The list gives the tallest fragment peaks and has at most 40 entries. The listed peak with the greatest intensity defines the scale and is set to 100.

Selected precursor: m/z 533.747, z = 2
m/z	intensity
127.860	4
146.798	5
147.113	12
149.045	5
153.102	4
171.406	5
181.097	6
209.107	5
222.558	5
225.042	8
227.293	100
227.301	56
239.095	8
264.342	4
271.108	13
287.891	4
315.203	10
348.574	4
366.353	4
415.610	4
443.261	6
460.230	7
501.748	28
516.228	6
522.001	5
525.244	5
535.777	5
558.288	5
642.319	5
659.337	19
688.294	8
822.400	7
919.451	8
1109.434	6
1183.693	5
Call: M(+15.99)PYTDQPAK, 0.99
Mods: oxidation on M1
Formula: C46H71N11O16S
Monoisotopic mass: 1065.4801 Da
Share of listed intensity explained: 30%
Backbone bonds with an ion: 7 of 8
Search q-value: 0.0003
Protein match: Integrin alpha-8 (ITGA8, P53708)
Protein positions: 979-987
Order not fixed by the main ion series: P7-A8
Peak assignments:
127.860	4	unknown
146.798	5	unknown
147.113	12	y1
149.045	5	unknown
153.102	4	unknown
171.406	5	unknown
181.097	6	b2-CH4SO
209.107	5	unknown
222.558	5	unknown
225.042	8	unknown
227.293	100	unknown
227.301	56	unknown
239.095	8	unknown
264.342	4	unknown
271.108	13	unknown
287.891	4	unknown
315.203	10	y3
348.574	4	unknown
366.353	4	unknown
415.610	4	unknown
443.261	6	y4
460.230	7	y8^2
501.748	28	p-CH4SO^2
516.228	6	unknown
522.001	5	unknown
525.244	5	unknown
535.777	5	unknown
558.288	5	y5
642.319	5	unknown
659.337	19	y6
688.294	8	b6-CH4SO
822.400	7	y7
919.451	8	y8
1109.434	6	unknown
1183.693	5	unknown

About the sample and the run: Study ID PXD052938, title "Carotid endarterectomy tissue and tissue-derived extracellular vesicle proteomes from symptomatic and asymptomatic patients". Organism of origin: Homo sapiens. Cleavage enzyme: trypsin. Spectra were acquired by HCD fragmentation; the instrument was Orbitrap Exploris 480.